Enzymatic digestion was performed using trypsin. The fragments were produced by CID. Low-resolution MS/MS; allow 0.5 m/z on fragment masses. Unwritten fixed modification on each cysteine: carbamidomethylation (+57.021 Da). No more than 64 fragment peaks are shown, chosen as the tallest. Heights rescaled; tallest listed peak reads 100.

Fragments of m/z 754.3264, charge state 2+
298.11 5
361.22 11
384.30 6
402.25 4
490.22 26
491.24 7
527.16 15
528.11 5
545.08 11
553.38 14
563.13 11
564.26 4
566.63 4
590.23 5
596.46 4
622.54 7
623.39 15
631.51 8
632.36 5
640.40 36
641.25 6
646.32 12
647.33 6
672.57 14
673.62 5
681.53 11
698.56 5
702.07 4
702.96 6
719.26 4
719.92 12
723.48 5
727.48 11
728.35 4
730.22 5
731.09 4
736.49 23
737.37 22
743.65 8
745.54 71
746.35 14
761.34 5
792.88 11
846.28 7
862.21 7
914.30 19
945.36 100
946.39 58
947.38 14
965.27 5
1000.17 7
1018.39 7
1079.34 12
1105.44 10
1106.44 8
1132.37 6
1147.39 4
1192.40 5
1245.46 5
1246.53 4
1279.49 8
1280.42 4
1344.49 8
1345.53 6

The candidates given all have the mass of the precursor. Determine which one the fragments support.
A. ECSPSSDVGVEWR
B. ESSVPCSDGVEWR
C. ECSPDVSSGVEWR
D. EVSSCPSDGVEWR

D, which is EVSSCPSDGVEWR. Counting the matched b and y ions gives 9 for A, 9 for B, 7 for C and 15 for D.

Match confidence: 0.99
Fragment matches:
m/z 298.11: b3-H2O
m/z 361.22: y2
m/z 490.22: y3
m/z 491.24: y3 isotope
m/z 545.08: b5-H2O
m/z 553.38: y9++
m/z 563.13: b5
m/z 564.26: b5 isotope
m/z 640.40: y11++
m/z 646.32: y5
m/z 647.33: y5 isotope
m/z 719.26: a7
m/z 745.54: precursor-H2O++
m/z 761.34: y6
m/z 862.21: b8
m/z 945.36: y8
m/z 946.39: y8 isotope
m/z 1018.39: b10
m/z 1105.44: y9
m/z 1106.44: y9 isotope
m/z 1147.39: b11
m/z 1192.40: y10
m/z 1279.49: y11
m/z 1280.42: y11 isotope